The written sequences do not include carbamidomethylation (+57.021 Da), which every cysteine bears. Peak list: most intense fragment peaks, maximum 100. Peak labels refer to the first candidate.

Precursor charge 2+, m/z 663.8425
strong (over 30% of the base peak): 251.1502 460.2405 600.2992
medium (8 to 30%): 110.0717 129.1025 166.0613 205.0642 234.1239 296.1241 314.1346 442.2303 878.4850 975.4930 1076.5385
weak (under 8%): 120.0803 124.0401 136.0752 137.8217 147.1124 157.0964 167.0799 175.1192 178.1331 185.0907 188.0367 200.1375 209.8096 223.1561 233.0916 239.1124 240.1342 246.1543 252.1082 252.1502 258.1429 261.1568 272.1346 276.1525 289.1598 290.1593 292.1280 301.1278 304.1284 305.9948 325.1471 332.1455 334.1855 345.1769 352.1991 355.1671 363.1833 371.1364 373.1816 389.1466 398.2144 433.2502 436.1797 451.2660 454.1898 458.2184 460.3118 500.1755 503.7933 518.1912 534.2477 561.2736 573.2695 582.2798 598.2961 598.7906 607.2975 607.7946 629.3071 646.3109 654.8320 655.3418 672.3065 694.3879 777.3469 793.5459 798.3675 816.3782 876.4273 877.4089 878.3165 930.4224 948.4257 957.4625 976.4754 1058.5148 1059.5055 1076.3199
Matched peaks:
110.0717: Imm-H
129.1025: y1-H2O
136.0752: Imm-Y
147.1124: y1
223.1561: a2
251.1502: b2
261.1568: y2
334.1855: b3-H2O
352.1991: b3
398.2144: y3
433.2502: b4-H2O
451.2660: b4
561.2736: y4
582.2798: b10-NH3^2
598.2961: y10-H2O^2
598.7906: y10-NH3^2
607.2975: y10^2
607.7946: y10^2 M+1
654.8320: precursor-H2O^2
655.3418: precursor-NH3^2
672.3065: y5-H2O
777.3469: y6
876.4273: y7
957.4625: y8-H2O
975.4930: y8
1058.5148: y9-H2O
1059.5055: y9-NH3
1076.5385: y9
Best candidate: IHTVVSEYHNK - confident
Modifications: none; Chemical formula: C59H91N17O18; Precursor mass error: -1.8 ppm; Cleavages seen: 9 of 10; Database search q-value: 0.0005; Protein match: 4-hydroxy-3-methylbut-2-enyl diphosphate reductase (ispH, Q187C6); Position in protein: 102-112; Organism: Clostridioides difficile; Precursor neutral mass: 1325.670 Da

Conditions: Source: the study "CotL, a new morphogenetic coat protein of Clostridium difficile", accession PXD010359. Derived from Clostridioides difficile 630. The protease here was trypsin. Acquisition: HCD on Q Exactive HF.